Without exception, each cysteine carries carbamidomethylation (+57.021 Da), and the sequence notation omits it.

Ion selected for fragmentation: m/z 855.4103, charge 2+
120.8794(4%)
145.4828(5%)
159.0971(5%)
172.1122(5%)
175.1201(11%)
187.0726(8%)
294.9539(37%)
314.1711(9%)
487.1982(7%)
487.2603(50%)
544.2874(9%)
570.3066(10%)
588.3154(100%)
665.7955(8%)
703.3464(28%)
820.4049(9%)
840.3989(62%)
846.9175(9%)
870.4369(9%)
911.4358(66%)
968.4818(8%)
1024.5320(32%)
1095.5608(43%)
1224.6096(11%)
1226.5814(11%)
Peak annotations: 175.12 y1 +R, 487.26 y4 +PSQ, 588.32 y5 +T, 703.35 y6 +D, 840.40 y7 +H, 911.44 y8 +A, 1024.53 y9 +L, 1095.56 y10 +A, 1224.61 y11 +E, 187.07 b2 +GE, 870.44 b9, 570.31 y5-18, 314.17 internal LEA
Best hit: GEEGLEALAHDTPSQR (almost certain)
Mods: none
Monoisotopic mass: 1708.8016 Da
Species: Homo sapiens
Residues the ladder does not order: G1-E2, E3-L5, P13-Q15

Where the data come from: The specimen is from Homo sapiens. Fragmentation was done with HCD.